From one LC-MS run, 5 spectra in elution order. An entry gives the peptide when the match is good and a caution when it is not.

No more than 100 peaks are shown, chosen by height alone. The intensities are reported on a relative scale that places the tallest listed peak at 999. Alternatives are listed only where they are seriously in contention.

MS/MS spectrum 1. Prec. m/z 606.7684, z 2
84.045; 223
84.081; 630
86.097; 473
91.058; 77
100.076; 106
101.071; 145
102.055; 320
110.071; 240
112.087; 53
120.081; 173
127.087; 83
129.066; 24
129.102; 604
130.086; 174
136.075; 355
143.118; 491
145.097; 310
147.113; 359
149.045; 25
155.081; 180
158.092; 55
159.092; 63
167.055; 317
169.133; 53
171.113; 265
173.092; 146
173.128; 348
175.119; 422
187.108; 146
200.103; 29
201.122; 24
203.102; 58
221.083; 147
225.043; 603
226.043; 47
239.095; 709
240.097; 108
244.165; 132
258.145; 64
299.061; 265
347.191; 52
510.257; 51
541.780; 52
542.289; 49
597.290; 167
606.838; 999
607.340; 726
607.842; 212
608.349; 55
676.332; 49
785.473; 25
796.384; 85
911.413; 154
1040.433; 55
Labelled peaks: [(84.08, "K-NH3 immonium"), (129.10, "y1-H2O"), (147.11, "y1"), (136.08, "Y immonium"), (102.06, "E immonium"), (145.10, "a2"), (84.05, "E-H2O immonium"), (155.08, "b2-H2O"), (130.09, "y1-NH3"), (597.29, "y5"), (911.41, "y8"), (173.09, "b2"), (101.07, "Q immonium"), (796.38, "y7"), (258.15, "y2-H2O"), (347.19, "y3"), (510.26, "y4")]
Sequences that fit:
1. ATEDAQSYAEK [probable]

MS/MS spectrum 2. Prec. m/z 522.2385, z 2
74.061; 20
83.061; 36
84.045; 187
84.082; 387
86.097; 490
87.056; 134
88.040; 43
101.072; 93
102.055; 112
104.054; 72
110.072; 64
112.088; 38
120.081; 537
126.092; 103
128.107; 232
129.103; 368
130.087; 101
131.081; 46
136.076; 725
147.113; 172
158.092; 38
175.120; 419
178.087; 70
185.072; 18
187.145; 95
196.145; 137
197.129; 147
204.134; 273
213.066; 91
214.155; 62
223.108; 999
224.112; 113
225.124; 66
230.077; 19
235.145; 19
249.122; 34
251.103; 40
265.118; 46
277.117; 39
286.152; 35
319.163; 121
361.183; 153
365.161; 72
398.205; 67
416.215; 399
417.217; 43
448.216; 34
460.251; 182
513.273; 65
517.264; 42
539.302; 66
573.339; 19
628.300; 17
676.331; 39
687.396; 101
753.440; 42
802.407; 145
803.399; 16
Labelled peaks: [(223.11, "a2"), (136.08, "Y immonium"), (120.08, "F immonium"), (416.22, "y4"), (84.08, "K-NH3 immonium"), (129.10, "y1-H2O"), (204.13, "y2"), (84.05, "E-H2O immonium"), (147.11, "y1"), (319.16, "y3"), (224.11, "a2 isotope"), (102.06, "E immonium"), (130.09, "y1-NH3"), (398.21, "y4-H2O"), (417.22, "y4 isotope"), (517.26, "y5"), (251.10, "b2"), (277.12, "internal FE"), (249.12, "internal FE-CO"), (74.06, "T immonium"), (628.30, "y6-H2O")]
Sequences that fit:
1. SYFETPN[Deamidated]GK [confident]

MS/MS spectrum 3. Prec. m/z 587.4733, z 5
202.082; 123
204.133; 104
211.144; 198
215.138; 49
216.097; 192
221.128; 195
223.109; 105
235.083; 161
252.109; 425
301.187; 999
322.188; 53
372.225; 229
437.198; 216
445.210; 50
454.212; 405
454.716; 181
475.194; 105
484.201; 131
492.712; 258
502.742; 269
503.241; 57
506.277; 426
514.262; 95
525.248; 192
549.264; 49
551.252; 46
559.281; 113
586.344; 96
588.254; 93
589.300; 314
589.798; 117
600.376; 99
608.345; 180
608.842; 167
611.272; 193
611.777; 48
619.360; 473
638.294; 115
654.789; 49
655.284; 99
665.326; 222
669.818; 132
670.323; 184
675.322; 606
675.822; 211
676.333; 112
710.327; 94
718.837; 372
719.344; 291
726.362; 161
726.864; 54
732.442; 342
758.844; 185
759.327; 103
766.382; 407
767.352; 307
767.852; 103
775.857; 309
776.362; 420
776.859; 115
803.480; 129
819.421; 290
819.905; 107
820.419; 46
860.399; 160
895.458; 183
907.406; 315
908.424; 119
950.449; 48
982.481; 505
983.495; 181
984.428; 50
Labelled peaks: [(301.19, "y3"), (675.32, "y13^2+"), (252.11, "b2"), (776.36, "y15^2+ isotope"), (718.84, "y14^2+"), (589.30, "y11^2+"), (775.86, "y15^2+"), (767.35, "y15-NH3^2+"), (719.34, "y14^2+ isotope"), (492.71, "b8^2+"), (372.23, "y4"), (675.82, "y13^2+ isotope"), (235.08, "b2-NH3"), (484.20, "b8-NH3^2+"), (589.80, "y11^2+ isotope"), (638.29, "b5"), (776.86, "y15^2+ 2nd isotope"), (204.13, "y2"), (767.85, "y15-NH3^2+ isotope"), (710.33, "y14-NH3^2+"), (984.43, "b8"), (549.26, "b9^2+")]
Sequences that fit:
1. NHKEEMSQLTGQNSGDVNVEINVAPGK, carrying a calcium ion in place of two protons (+37.947 Da) at an undetermined site [possible]

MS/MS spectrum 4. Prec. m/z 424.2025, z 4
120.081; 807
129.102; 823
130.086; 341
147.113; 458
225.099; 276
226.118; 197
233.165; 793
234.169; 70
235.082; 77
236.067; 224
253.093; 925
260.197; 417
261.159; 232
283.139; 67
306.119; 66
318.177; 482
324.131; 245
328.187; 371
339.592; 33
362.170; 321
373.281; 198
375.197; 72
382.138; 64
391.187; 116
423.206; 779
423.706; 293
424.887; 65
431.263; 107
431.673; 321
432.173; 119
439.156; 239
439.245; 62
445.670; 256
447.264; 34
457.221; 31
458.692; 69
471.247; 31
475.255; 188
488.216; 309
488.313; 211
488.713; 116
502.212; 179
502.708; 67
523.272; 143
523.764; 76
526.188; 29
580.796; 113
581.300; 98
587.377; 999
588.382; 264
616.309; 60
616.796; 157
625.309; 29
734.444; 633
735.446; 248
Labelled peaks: none made
Sequences that fit: no confident match

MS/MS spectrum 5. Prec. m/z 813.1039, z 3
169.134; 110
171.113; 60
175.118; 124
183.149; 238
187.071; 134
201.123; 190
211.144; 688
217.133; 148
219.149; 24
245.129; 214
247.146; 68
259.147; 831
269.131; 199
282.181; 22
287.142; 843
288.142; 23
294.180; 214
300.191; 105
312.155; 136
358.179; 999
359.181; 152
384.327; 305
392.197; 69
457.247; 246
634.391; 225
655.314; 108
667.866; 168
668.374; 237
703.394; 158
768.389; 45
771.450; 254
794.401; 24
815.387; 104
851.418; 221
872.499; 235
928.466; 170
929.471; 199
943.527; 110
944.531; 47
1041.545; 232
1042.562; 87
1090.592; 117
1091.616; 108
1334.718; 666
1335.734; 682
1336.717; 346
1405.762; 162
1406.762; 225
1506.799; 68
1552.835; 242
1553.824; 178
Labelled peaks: [(358.18, "b3"), (287.14, "b2"), (259.15, "a2"), (1334.72, "y12"), (771.45, "y7"), (457.25, "b4"), (1552.84, "y14"), (668.37, "y12^2+ isotope"), (872.50, "y8"), (634.39, "y6"), (1406.76, "y13 isotope"), (245.13, "internal PF"), (294.18, "y2"), (269.13, "b2-H2O"), (201.12, "internal SL"), (667.87, "y12^2+"), (1405.76, "y13"), (359.18, "b3 isotope"), (217.13, "internal PF-CO"), (1090.59, "y10"), (943.53, "y9"), (655.31, "b6-H2O"), (300.19, "internal SLV"), (392.20, "internal PFF"), (247.15, "internal VF"), (171.11, "internal AV"), (944.53, "y9 isotope"), (768.39, "b7-H2O"), (219.15, "internal VF-CO"), (288.14, "b2 isotope"), (282.18, "internal SLV-H2O")]
Sequences that fit:
1. [Acetyl]-LMAVESLVFAPFFATHGGILFK [probable]

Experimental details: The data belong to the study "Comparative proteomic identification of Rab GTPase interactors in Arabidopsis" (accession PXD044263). Taxon: Arabidopsis thaliana. Sample details: strain: Col-0; material: roots; treatment: naphthyl acetic acid; dose: 5 µM; time: 3 days after treatment (17 days growth); medium: 0.3x Murashige and Skoog, 1% sucrose, liquid; extract: anti-GFP co-immunoprecipitation of crosslinked microsomes. Proteins were cut into peptides with trypsin. Analysis was carried out on Q Exactive.